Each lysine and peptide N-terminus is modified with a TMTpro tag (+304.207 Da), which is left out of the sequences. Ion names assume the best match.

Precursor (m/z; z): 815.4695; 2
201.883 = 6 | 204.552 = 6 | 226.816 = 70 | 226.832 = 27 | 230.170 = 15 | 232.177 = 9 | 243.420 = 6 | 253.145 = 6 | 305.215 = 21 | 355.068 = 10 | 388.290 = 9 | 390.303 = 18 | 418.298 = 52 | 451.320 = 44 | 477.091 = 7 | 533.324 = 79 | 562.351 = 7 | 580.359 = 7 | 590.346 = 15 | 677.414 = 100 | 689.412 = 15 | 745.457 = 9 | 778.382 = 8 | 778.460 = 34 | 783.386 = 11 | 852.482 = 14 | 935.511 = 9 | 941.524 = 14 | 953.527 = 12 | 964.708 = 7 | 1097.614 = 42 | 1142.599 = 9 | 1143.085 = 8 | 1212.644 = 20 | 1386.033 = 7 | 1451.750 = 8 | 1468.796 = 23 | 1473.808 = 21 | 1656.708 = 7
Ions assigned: 451.32 = y(1) +K, 580.36 = y(2) +E, 677.41 = y(3) +P, 778.46 = y(4) +T, 941.52 = y(5) +Y, 1097.61 = y(7) +GV, 1212.64 = y(8) +N[Deamidated], 418.30 = b(1) +L, 533.32 = b(2) +N[Deamidated], 590.35 = b(3) +G, 689.41 = b(4) +V, 852.48 = b(5) +Y, 953.53 = b(6) +T, 935.51 = b(6)-H2O, 390.30 = a(1), 562.35 = a(3), 305.22 = tag ion
Proposed peptide: LN[Deamidated]GVYTPEK (confident, 99%)
Mods: deamidation on N2; Molecular formula: C62[13C]14H122N12[15N]4O22; Calculated monoisotopic mass: 1628.9271 Da; Precursor error: -1.6 ppm; Explained intensity: 64%; Bonds covered: 8 of 8; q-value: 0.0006; Protein: TolB protein (Bd0632, Q6MQ52); Location: 830-838

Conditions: The protein sample was treated with trypsin for digestion. MS used: Orbitrap Fusion Lumos.